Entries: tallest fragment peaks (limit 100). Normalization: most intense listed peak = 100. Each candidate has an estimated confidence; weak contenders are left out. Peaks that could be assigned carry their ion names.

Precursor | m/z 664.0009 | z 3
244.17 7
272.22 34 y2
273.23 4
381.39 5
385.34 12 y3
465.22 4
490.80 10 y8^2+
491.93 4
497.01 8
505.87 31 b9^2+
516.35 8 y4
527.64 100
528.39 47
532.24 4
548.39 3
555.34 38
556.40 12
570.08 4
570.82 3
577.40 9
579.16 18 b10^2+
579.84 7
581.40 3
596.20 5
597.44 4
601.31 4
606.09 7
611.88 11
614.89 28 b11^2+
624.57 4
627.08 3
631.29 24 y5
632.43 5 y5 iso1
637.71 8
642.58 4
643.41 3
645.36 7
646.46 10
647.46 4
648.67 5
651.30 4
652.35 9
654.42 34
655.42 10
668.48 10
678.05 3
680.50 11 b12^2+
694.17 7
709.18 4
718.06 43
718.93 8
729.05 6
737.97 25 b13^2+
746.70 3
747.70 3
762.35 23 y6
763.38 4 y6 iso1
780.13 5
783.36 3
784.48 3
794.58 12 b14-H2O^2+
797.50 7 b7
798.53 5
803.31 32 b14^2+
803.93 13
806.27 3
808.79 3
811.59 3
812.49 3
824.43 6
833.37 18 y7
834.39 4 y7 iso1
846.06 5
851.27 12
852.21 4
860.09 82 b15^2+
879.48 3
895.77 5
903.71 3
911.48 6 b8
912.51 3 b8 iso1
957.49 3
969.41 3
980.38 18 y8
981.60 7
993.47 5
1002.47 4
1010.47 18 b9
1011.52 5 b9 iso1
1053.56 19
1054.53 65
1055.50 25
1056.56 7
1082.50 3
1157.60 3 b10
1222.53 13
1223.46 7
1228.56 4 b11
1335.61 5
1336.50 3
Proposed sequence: QLAEQNLNVFAMDMIPR - 90%
Modifications: none | Precursor mass error: -0.2 ppm | Bonds covered: 9 of 16 | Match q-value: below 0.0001 | Observed mass: 1988.981 Da | Order not fixed by the main ion series: Q1-L7, P16-R17

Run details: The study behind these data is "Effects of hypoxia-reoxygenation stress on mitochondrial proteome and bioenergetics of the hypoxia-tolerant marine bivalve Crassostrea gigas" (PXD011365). Organism of origin: Magallana gigas. Recorded for this sample: material: gill mitochondria; extract: phosphoprotein-enriched mitochondrial proteins. Enzyme used for proteolysis: trypsin. Fragments were measured at unit resolution, so match them within 0.5 m/z.